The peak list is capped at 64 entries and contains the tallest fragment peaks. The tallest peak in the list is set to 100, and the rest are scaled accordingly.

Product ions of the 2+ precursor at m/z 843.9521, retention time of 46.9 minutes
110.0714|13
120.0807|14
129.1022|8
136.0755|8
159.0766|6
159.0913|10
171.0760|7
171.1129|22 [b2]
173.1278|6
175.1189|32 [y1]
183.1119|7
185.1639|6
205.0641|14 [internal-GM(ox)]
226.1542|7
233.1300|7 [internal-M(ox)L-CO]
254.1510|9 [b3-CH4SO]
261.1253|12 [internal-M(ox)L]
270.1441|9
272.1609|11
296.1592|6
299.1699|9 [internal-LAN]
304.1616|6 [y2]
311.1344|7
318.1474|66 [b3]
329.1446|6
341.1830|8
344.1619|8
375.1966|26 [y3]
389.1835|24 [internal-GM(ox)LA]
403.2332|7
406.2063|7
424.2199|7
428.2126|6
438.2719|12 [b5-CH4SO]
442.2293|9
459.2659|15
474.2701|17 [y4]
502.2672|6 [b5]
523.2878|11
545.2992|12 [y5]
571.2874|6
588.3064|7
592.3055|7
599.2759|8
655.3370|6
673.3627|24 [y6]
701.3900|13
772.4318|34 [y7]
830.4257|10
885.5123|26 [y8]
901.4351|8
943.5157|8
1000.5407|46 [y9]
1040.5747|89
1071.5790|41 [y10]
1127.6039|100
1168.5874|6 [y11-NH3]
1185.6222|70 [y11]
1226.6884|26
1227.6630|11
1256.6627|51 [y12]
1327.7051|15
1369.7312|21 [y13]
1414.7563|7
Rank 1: IGM(ox)LANADIVQAVAER - very likely, 90%
PTMs: oxidation on M3
Formula: C71H123N21O24S
Calculated mass: 1685.8771 Da
Error: +7.5 ppm
Intensity explained: 53%
Bond coverage: 14 of 15
Neutral mass: 1685.890 Da
Residues whose order the peaks leave open: I1-G2

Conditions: Proteins were digested with trypsin. The instrument was Q Exactive, and the fragmentation method was HCD.